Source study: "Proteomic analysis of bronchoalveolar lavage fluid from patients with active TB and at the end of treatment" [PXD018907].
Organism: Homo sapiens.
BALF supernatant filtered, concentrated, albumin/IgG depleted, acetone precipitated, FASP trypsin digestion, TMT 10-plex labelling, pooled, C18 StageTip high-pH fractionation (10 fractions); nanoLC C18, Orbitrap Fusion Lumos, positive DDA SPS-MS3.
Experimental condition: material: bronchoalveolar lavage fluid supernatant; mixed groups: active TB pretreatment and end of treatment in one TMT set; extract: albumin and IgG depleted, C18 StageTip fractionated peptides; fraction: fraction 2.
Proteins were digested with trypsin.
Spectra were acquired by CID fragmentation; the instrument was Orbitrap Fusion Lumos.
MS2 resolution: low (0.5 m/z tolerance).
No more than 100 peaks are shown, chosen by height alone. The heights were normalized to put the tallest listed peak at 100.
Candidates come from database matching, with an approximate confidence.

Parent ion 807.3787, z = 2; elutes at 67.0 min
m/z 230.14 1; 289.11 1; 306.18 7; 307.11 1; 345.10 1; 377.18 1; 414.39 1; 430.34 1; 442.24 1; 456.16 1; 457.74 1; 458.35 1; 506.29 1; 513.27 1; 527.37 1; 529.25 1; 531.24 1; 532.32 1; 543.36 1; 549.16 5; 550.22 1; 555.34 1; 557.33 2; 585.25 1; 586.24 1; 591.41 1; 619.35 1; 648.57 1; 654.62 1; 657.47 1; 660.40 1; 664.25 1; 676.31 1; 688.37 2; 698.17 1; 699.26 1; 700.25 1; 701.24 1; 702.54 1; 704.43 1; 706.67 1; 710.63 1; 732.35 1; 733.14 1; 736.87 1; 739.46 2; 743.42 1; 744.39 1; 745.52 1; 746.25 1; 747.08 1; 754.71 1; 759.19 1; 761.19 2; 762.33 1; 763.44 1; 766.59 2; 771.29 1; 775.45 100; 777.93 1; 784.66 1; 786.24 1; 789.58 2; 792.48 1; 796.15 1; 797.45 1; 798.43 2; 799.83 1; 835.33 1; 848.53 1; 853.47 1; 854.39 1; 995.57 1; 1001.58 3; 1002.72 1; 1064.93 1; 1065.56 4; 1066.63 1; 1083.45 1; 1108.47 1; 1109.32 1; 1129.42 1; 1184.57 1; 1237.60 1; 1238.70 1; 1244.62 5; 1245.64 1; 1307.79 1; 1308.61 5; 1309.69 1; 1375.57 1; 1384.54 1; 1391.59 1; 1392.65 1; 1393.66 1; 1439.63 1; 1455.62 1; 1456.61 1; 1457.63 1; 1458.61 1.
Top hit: [TMT6plex]-M[Oxidation]ELFSPDQDMR (high, 99%)
Formula: C65[13C]4H109N16[15N]O23S2
Calculated monoisotopic mass: 1612.7428 Da
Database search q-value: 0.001
Source protein: Uteroglobin (SCGB1A1, P11684)
Protein positions: 46-56
Taxon: Homo sapiens
Cleavage: one end was not made by the enzyme
Explained peaks:
y2: 306.18
y4: 549.16
y4 M+1: 550.22
b4: 766.59
b7: 1065.56
b7 M+1: 1066.63
b9: 1308.61
b9 M+1: 1309.69